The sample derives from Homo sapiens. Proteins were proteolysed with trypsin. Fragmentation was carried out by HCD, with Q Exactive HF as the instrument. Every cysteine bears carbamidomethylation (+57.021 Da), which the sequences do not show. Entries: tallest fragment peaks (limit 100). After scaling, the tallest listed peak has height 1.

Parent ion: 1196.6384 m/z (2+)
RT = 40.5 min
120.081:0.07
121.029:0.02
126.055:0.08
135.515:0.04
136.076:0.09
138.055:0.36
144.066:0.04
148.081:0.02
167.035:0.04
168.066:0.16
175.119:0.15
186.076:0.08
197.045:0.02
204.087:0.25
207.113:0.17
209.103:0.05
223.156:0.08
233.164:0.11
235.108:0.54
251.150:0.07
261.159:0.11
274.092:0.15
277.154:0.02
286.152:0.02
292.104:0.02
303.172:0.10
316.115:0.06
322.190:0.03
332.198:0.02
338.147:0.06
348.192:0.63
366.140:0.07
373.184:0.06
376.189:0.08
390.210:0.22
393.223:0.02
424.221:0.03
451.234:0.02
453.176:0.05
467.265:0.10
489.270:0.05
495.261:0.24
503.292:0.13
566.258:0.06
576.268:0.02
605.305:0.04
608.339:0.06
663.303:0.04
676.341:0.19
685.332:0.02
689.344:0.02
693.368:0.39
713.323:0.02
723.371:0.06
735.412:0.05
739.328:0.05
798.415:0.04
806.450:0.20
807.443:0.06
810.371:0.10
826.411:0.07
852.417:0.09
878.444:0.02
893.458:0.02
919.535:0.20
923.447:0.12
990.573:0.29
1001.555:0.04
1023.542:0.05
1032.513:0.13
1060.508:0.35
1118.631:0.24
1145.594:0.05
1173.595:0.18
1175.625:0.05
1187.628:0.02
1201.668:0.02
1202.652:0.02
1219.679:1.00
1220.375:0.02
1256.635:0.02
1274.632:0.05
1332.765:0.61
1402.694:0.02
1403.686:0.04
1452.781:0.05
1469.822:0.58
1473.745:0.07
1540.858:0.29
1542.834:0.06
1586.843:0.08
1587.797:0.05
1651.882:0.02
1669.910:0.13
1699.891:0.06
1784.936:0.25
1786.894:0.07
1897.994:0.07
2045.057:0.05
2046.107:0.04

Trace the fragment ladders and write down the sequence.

The neutral mass is 2391.262 Da for the 2+ precursor at m/z 1196.6384.

y ladder (C-terminus first), start = water + proton (19.018):
y1 175.119: +156.101 = R
y3 390.210: +215.091 = a gap that may be N + T, or Q + S (this step gives no order)
y4 503.292: +113.082 = L/I
y5 693.368: +190.076 = W(+3.99)
y6 806.450: +113.082 = L/I
y7 919.535: +113.085 = L/I
y8 990.573: +71.038 = A
y9 1118.631: +128.058 = Q
y10 1219.679: +101.048 = T
y11 1332.765: +113.086 = L/I
y12 1469.822: +137.057 = H
y13 1540.858: +71.036 = A
y14 1669.910: +129.052 = E
y15 1784.936: +115.026 = D
MH+ minus the last y ion: 607.33 = residues left unassigned

b ladder, starting at 1.007 for a proton, read from the N-terminus:
b2 235.108: +234.101 = a gap that may be A + Y, or F + S, or H + P (this step gives no order)
b3 348.192: +113.084 = L/I
b4 495.261: +147.069 = F
b5 608.339: +113.078 = L/I
b6 723.371: +115.032 = D
b7 852.417: +129.046 = E
b8 923.447: +71.030 = A
b9 1060.508: +137.061 = H
b10 1173.595: +113.087 = L/I
b11 1274.632: +101.037 = T
b12 1402.694: +128.062 = Q
b13 1473.745: +71.051 = A

Putting the steps together: <234.101>LFLDEAHLTQALLW[Trp->Kynurenin]L<215.091>R. This is not a full sequence. L = Leu or Ile.

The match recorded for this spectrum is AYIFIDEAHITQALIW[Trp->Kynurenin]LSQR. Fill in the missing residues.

The gap of 234.101 is AY, calculated 234.100.
The gap of 215.091 is SQ, calculated 215.091.
Total: 2391.259 Da calculated, 2391.262 Da from the precursor.

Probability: 90%
Ions assigned:
175.119,y1
390.210,y3
503.292,y4
693.368,y5
806.450,y6
919.535,y7
990.573,y8
1118.631,y9
1219.679,y10
1332.765,y11
1469.822,y12
735.412,y12++
1540.858,y13
1669.910,y14
1784.936,y15
1897.994,y16
235.108,b2
348.192,b3
495.261,b4
608.339,b5
723.371,b6
852.417,b7
923.447,b8
1060.508,b9
1173.595,b10
1274.632,b11
1402.694,b12
1473.745,b13
1699.891,b15
286.152,y2-NH3
373.184,y3-NH3
676.341,y5-NH3
1201.668,y10-H2O
1202.652,y10-NH3
1452.781,y12-NH3
1651.882,y14-H2O
1256.635,b11-H2O
207.113,a2
467.265,a4
1032.513,a9
1145.594,a10
1187.628,precursor-H2O++
209.103,int. AH
223.156,int. HI-CO
233.164,int. IF-CO
251.150,int. HI
261.159,int. IF
277.154,int. YI
316.115,int. DEA
322.190,int. AHI
338.147,int. EAH
376.189,int. FID
424.221,int. YIF
453.176,int. DEAH
489.270,int. IFID
120.081,imm(F)
136.076,imm(Y)